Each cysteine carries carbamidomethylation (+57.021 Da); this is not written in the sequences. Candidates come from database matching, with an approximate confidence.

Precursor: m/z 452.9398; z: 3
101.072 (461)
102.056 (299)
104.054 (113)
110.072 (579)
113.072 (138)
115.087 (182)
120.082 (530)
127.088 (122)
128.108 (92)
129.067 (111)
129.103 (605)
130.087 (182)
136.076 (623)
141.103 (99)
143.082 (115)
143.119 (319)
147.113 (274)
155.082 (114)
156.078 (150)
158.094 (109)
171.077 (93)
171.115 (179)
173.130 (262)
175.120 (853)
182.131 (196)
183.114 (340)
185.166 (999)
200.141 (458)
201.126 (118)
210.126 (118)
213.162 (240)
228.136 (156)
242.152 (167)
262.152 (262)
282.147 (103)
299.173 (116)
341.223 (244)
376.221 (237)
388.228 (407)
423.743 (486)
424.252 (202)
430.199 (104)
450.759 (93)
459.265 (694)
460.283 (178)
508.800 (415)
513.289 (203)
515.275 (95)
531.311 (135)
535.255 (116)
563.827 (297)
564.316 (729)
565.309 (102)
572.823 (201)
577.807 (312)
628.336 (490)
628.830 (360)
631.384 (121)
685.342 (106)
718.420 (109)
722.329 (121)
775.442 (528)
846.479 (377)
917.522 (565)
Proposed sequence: VIQVAAGSSNLK(me)R
Confidence in the match: 85%
Formula: C58H105N19O18
Intensity explained: 54%
Bond coverage: 8 of 12
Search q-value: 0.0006
Source protein: Aldehyde dehydrogenase, mitochondrial (ALDH2, P05091)
Species: Homo sapiens
Measured neutral mass: 1355.798 Da
Marked peaks: 101.072 (imm Q), 115.087 (int AA-CO), 129.067 (int AG), 143.082 (int AA), 143.119 (int VA-CO), 158.094 (y1-NH3), 171.115 (int VA), 175.120 (y1), 185.166 (a2), 200.141 (int QV-CO), 213.162 (b2), 228.136 (int QV), 242.152 (int IQ), 299.173 (int QVA), 341.223 (b3), 388.228 (y7²⁺), 423.743 (y8²⁺), 450.759 (y9-NH3²⁺), 459.265 (y9²⁺), 508.800 (y10²⁺), 563.827 (y11-H2O²⁺), 564.316 (y11-NH3²⁺), 572.823 (y11²⁺), 631.384 (y5), 718.420 (y6), 775.442 (y7), 846.479 (y8), 917.522 (y9)

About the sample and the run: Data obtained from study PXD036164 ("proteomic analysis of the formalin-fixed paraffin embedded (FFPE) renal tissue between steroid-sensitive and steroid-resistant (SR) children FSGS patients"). This sample is of Homo sapiens origin. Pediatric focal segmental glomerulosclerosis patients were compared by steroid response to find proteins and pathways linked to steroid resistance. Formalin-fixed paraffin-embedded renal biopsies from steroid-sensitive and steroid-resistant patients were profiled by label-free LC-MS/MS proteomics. The sample: material: kidney biopsy, formalin-fixed paraffin-embedded; clinical group: focal segmental glomerulosclerosis (children). Proteolysis: trypsin. How were the spectra acquired? On Q Exactive HF, using HCD.